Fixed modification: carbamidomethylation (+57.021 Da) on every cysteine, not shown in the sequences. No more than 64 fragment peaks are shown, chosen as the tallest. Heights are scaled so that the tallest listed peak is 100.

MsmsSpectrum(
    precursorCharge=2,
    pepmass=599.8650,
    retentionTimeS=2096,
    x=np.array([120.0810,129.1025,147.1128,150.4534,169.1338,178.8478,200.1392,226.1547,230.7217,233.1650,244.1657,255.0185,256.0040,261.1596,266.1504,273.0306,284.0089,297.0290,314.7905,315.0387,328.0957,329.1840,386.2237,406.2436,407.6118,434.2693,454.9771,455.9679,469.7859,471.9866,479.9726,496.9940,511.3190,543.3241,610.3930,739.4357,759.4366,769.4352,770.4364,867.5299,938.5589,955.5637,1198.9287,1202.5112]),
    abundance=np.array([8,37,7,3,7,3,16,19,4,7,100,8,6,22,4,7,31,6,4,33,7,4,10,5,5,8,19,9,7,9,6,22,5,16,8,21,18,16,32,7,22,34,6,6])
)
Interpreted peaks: 120.0810 immonium F; 129.1025 y1-H2O; 147.1128 y1; 200.1392 internal AK; 226.1547 y2-H2O; 233.1650 a2; 244.1657 y2; 261.1596 b2; 329.1840 internal AKE; 434.2693 y8 2+; 469.7859 y9 2+; 511.3190 y5; 543.3241 y10 2+; 610.3930 y6; 739.4357 y7; 759.4366 b7; 867.5299 y8; 938.5589 y9; 955.5637 b9
Proposed sequence: LFAKEVAPVPK (confidence 99%)
Modifications: none | Mass error: +2.8 ppm | Taxon: Homo sapiens | Neutral mass: 1197.715 Da

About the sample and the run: Sample origin: Homo sapiens. Protease used: trypsin. Frag. method: HCD.